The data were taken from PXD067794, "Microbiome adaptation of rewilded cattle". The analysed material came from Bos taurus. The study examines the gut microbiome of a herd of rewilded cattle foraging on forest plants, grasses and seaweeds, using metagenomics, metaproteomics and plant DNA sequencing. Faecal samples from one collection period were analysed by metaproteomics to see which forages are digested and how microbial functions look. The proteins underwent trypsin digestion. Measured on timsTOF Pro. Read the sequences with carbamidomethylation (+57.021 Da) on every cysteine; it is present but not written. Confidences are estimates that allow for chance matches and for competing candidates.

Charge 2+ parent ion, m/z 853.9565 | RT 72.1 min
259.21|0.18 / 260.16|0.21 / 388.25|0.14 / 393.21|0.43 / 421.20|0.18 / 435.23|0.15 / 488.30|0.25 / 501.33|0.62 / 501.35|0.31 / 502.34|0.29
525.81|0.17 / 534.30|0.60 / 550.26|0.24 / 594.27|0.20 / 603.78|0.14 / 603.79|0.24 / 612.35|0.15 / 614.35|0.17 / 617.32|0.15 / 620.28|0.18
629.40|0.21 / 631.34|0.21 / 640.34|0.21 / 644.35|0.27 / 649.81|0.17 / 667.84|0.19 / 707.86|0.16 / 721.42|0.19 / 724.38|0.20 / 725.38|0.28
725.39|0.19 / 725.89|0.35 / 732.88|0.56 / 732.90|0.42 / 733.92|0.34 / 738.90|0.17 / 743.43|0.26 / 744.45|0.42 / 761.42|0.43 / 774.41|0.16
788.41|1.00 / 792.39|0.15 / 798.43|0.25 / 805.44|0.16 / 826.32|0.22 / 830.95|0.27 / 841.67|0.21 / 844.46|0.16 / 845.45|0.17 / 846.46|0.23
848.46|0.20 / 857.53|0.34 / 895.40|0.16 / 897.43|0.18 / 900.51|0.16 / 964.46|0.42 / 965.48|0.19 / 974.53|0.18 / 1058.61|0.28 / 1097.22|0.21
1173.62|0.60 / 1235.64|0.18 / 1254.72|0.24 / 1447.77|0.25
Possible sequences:
1. VSAYIDW(+15.99)INQKLQL | 75%
What each peak is: 260.16 = y2; 393.21 = a4; 421.20 = b4; 435.23 = int(SAYI); 501.33 = y4; 534.30 = b5; 629.40 = y5; 667.84 = b11++; 724.38 = b12++; 725.39 = y11++; 743.43 = y6; 788.41 = b13++; 845.45 = precursor-NH3++; 964.46 = b8; 1058.61 = y8; 1173.62 = y9; 1447.77 = b12